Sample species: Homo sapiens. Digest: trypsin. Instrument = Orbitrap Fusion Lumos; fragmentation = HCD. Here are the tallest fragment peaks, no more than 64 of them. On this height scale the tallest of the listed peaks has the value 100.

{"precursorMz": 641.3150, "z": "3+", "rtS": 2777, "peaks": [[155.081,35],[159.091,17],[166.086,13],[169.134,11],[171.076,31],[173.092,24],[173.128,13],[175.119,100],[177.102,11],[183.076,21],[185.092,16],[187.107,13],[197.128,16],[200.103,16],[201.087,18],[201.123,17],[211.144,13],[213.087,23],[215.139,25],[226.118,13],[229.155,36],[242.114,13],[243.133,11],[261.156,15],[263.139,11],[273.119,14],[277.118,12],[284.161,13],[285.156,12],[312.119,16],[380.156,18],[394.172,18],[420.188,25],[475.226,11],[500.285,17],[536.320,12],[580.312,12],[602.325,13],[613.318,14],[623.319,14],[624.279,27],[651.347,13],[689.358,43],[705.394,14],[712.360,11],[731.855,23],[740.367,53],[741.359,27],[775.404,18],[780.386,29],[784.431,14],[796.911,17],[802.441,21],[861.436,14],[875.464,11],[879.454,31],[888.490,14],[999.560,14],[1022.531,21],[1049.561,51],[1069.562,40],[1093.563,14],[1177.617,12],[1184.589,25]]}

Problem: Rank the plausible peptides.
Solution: EAELGNMQGLVEDFKNK
Match confidence: secure, 99%

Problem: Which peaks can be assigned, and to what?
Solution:
261.156 → y2
536.320 → y4
651.347 → y5
780.386 → y6
879.454 → y7
1049.561 → y9
1177.617 → y10
740.367 → y13++
796.911 → y14++
861.436 → y15++
201.087 → b2
580.312 → y10-H2O++
731.855 → y13-NH3++
183.076 → b2-H2O
312.119 → b3-H2O
173.092 → a2
285.156 → internal-LGN

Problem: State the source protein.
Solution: Keratin, type II cytoskeletal 8 (KRT8, P05787), residues 162 to 178.

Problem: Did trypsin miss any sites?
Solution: After K15; 1 in total.